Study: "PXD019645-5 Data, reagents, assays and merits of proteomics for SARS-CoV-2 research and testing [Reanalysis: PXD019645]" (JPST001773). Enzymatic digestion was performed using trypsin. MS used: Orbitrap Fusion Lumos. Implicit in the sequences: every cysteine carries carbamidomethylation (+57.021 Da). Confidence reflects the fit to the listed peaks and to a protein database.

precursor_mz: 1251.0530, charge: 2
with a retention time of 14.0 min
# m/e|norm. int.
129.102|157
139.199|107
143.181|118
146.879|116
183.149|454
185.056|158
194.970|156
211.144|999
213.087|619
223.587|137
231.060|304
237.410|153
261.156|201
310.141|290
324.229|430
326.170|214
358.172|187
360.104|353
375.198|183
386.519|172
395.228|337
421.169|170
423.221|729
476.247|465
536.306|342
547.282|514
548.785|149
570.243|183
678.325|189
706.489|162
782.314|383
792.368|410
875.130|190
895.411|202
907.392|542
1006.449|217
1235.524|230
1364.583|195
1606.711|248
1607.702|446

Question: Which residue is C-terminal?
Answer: Lysine, symbol K.

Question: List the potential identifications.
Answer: {"DDEPDPLILEENDVDNMATNNK": 0.99}

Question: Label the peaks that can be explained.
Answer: y1-H2O at 129.102; PL-CO internal at 183.149; PL internal at 211.144; PD internal at 213.087; b2 at 231.060; y2 at 261.156; PDP internal at 310.141; PLI internal at 324.229; DPL internal at 326.170; y3-NH3 at 358.172; b3 at 360.104; y3 at 375.198; PDPL internal at 423.221; y4 at 476.247; PDPLI internal at 536.306; y5 at 547.282; y6 at 678.325; b7 at 782.314; y7 at 792.368; b8 at 895.411; y8 at 907.392; y9 at 1006.449; y11 at 1235.524; y12 at 1364.583; y14 at 1606.711; y14 M+1 at 1607.702

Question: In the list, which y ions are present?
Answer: y2, y3, y4, y5, y6, y7, y8, y9, y11, y12 and y14.

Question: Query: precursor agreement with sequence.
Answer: That is an error of +0.1 ppm, since the calculated m/z is 1251.0528.